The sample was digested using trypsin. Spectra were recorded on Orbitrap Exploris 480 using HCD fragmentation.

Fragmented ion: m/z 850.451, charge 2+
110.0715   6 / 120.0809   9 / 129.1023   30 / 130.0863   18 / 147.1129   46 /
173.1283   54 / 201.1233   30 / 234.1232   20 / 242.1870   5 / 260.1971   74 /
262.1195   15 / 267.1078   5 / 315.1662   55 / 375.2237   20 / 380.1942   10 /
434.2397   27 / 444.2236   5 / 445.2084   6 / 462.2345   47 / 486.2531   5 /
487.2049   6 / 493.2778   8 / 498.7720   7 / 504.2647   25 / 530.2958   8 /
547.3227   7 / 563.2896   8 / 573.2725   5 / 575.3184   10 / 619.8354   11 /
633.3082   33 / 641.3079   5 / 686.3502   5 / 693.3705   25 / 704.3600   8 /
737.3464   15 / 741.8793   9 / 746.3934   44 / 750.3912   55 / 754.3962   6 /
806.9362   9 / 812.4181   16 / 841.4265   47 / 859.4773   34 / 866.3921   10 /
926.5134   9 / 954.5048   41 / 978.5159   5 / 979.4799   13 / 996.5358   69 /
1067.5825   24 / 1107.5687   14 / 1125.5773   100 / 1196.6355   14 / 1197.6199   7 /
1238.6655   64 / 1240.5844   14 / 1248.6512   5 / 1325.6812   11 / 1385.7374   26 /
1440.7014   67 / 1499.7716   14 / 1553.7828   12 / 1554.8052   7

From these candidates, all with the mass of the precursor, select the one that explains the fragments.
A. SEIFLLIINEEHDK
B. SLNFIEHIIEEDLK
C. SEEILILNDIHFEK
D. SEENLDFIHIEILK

Candidate B: SLNFIEHIIEEDLK.

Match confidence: 99%
Matched peaks: 147.1129 = y1 | 260.1971 = y2 | 375.2237 = y3 | 504.2647 = y4 | 633.3082 = y5 | 746.3934 = y6 | 859.4773 = y7 | 996.5358 = y8 | 498.7720 = y8++ | 1125.5773 = y9 | 563.2896 = y9++ | 1238.6655 = y10 | 619.8354 = y10++ | 1385.7374 = y11 | 693.3705 = y11++ | 1499.7716 = y12 | 750.3912 = y12++ | 806.9362 = y13++ | 201.1233 = b2 | 315.1662 = b3 | 462.2345 = b4 | 575.3184 = b5 | 704.3600 = b6 | 841.4265 = b7 | 954.5048 = b8 | 1067.5825 = b9 | 1196.6355 = b10 | 1325.6812 = b11 | 1440.7014 = b12 | 1553.7828 = b13 | 129.1023 = y1-H2O | 130.0863 = y1-NH3 | 242.1870 = y2-H2O | 486.2531 = y4-H2O | 1107.5687 = y9-H2O | 741.8793 = y12-NH3++ | 444.2236 = b4-H2O | 445.2084 = b4-NH3 | 686.3502 = b6-H2O | 173.1283 = a2 | 434.2397 = a4 | 547.3227 = a5 | 926.5134 = a8 | 234.1232 = internal-NF-CO | 262.1195 = internal-NF | 267.1078 = internal-EH | 380.1942 = internal-IEH | 487.2049 = internal-IEED | 493.2778 = internal-IEHI | 110.0715 = imm. H | 120.0809 = imm. F